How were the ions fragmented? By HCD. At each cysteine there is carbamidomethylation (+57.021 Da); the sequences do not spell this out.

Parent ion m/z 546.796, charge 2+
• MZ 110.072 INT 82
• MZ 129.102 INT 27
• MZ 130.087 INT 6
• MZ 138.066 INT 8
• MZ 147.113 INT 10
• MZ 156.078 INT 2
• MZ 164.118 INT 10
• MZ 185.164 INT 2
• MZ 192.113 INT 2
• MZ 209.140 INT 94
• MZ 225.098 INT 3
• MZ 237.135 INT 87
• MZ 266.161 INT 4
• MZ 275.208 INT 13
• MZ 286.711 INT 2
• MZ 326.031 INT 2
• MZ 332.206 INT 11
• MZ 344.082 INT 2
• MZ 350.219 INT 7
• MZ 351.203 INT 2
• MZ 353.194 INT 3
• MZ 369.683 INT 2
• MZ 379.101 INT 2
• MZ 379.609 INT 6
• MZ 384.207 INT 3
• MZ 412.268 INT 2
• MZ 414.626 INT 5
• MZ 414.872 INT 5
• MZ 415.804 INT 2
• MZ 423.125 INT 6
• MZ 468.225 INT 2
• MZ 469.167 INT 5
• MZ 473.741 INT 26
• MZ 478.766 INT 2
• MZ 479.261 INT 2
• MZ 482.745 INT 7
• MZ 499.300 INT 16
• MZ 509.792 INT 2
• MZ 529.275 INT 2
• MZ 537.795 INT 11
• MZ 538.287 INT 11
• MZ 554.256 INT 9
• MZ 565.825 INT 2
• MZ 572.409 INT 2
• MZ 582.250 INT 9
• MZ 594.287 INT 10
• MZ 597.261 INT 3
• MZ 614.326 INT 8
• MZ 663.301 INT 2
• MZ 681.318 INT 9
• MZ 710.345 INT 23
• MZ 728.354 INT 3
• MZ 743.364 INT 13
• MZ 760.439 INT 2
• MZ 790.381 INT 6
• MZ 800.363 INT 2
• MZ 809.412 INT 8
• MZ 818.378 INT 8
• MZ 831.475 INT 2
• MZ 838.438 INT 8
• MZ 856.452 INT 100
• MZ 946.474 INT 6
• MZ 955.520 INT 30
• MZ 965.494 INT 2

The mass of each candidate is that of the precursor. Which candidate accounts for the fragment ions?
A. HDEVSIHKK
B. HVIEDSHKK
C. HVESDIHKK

It's B: HVIEDSHKK.

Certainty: high
Ions assigned: 147.113 [y1], 275.208 [y2], 412.268 [y3], 499.300 [y4], 614.326 [y5], 743.364 [y6], 856.452 [y7], 955.520 [y8], 237.135 [b2], 350.219 [b3], 479.261 [b4], 594.287 [b5], 681.318 [b6], 818.378 [b7], 946.474 [b8], 473.741 [b8++], 129.102 [y1-H2O], 130.087 [y1-NH3], 838.438 [y7-H2O], 332.206 [b3-H2O], 800.363 [b7-H2O], 209.140 [a2], 790.381 [a7], 225.098 [SH internal], 266.161 [HK internal], 353.194 [SHK internal], 469.167 [EDSH internal], 110.072 [imm(H)]